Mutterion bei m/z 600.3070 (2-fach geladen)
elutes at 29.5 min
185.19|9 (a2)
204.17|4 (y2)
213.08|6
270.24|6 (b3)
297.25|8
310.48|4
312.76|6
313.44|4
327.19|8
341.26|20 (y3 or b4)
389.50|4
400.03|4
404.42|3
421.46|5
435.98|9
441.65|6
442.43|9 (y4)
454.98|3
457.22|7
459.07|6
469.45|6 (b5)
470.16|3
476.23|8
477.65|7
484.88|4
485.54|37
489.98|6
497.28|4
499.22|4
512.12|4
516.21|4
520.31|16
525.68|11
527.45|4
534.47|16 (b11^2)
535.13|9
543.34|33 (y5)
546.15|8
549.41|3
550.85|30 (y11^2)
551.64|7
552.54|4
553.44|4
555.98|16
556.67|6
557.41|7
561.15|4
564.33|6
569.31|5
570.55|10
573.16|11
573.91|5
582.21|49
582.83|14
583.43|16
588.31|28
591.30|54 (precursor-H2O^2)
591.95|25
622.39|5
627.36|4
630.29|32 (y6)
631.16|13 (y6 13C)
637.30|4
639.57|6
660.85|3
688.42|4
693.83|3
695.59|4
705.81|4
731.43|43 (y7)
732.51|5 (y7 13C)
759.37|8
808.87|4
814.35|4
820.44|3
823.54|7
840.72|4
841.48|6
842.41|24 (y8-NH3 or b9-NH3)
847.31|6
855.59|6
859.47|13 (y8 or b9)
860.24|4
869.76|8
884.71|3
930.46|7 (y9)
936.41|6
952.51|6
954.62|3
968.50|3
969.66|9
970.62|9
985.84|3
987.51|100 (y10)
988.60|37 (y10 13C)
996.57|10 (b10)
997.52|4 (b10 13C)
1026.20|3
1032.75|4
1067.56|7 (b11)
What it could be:
1. VIGAQTSTTHAN (confidence 99%)
Modifications: none | Molecular formula: C49H82N16O19 | Monoisotopic mass: 1198.5942 Da | Precursor error: +4.4 ppm | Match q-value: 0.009 | Specificity: one end was not made by the enzyme | Stretches of unproven order: A4-Q5, T9-H10

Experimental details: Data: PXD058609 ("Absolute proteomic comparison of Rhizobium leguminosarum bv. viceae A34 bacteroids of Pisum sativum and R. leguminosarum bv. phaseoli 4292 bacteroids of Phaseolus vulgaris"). Experimental condition: material: root nodule bacteroids. Peptides were produced with trypsin as the protease. Acquisition details: instrument LTQ Orbitrap, fragmentation CID. The fragment scans are low resolution (about ±0.5 m/z).